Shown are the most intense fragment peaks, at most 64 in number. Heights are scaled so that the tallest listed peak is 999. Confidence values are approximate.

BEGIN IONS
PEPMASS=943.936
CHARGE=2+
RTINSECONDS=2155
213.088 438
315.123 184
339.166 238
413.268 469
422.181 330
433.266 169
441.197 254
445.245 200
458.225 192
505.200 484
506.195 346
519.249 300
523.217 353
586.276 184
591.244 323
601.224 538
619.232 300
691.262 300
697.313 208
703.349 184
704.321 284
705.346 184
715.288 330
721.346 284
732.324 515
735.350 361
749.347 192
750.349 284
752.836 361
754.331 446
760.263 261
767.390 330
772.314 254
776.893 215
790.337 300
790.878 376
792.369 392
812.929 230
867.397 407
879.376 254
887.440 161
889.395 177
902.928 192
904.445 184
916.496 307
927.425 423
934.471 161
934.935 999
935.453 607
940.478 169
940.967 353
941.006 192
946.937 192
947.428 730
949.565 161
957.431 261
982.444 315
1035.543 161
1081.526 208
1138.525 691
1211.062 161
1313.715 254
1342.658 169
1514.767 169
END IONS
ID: QYETNIGVDLGM[Oxidation]FNNR (prob. 0.90)
Chemical formula: C80H123N23O28S
Theoretical neutral mass: 1885.8629 Da
Cleavages seen: 5 of 15
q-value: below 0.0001
Measured neutral mass: 1885.857 Da
Labelled peaks: internal-ETNI 458.225, b4-NH3 505.200, b5-NH3 619.232, y5 697.313, b6-NH3 732.324, b6 749.347, y6 754.331, b8-H2O 887.440, prec-H2O²⁺ 934.935, y8 982.444, y9 1081.526, y10 1138.525

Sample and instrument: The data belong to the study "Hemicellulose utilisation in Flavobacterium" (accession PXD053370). The sample originates from Flavobacterium sp. F52. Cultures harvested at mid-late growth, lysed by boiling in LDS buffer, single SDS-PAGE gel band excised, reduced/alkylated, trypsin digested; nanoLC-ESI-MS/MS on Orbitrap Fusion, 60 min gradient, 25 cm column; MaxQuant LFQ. Recorded for this sample: strain: DSM2064 (UW101); material: whole cells; medium: minimal A medium with xyloglucan. Proteins were cut into peptides with trypsin. MS instrument: Orbitrap Fusion.